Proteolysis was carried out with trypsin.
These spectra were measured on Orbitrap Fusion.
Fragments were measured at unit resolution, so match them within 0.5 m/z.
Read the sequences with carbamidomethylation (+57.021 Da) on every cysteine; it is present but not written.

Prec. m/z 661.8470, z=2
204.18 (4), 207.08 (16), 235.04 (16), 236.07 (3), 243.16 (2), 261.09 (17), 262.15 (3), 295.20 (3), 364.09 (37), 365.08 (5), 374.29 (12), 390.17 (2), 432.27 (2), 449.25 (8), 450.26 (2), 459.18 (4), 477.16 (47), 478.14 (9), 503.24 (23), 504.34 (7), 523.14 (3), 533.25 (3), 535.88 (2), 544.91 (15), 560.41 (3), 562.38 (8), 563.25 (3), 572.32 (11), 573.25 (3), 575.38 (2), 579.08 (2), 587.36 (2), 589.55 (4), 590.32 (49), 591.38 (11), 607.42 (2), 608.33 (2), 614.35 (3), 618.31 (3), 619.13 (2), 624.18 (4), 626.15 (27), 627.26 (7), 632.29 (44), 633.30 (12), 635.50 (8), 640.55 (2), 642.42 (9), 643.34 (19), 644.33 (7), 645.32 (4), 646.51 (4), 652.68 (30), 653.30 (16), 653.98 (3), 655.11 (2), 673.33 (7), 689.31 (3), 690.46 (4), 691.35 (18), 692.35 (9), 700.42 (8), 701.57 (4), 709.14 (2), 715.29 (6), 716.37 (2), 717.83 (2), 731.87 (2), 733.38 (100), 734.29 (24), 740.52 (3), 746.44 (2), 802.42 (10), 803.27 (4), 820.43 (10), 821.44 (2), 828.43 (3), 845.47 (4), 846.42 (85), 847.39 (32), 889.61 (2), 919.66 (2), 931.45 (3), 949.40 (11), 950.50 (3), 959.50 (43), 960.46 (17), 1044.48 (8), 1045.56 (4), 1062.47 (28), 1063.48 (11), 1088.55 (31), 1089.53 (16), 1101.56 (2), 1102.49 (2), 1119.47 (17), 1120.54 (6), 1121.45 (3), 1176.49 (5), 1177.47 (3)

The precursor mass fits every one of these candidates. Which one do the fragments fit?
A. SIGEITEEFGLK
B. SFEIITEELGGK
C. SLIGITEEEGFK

Select B (SFEIITEELGGK). Matched b and y ions per candidate: 4 for A, 21 for B and 3 for C.

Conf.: secure
Peak identities: 204.18 -> y2 +GK; 261.09 -> y3 +G; 374.29 -> y4 +L; 503.24 -> y5 +E; 632.29 -> y6 +E; 733.38 -> y7 +T; 846.42 -> y8 +I; 959.50 -> y9 +I; 1088.55 -> y10 +E; 544.91 -> y10++; 618.31 -> y11++ +F; 235.04 -> b2 +SF; 364.09 -> b3 +E; 477.16 -> b4 +I; 590.32 -> b5 +I; 691.35 -> b6 +T; 820.43 -> b7 +E; 949.40 -> b8 +E; 1062.47 -> b9 +L; 1119.47 -> b10 +G; 1176.49 -> b11 +G; 243.16 -> y3-H2O; 614.35 -> y6-H2O; 715.29 -> y7-H2O; 828.43 -> y8-H2O; 459.18 -> b4-H2O; 572.32 -> b5-H2O; 673.33 -> b6-H2O; 802.42 -> b7-H2O; 931.45 -> b8-H2O; 1044.48 -> b9-H2O; 1101.56 -> b10-H2O; 207.08 -> a2; 449.25 -> a4; 562.38 -> a5; 652.68 -> p-H2O++; 365.08 -> b3 isotope; 478.14 -> b4 isotope; 504.34 -> y5 isotope; 573.25 -> b5-H2O isotope; 591.38 -> b5 isotope; 633.30 -> y6 isotope; 692.35 -> b6 isotope; 734.29 -> y7 isotope; 803.27 -> b7-H2O isotope; 821.44 -> b7 isotope; 847.39 -> y8 isotope; 950.50 -> b8 isotope; 960.46 -> y9 isotope; 1045.56 -> b9-H2O isotope; 1063.48 -> b9 isotope; 1089.53 -> y10 isotope; 1120.54 -> b10 isotope; 1177.47 -> b11 isotope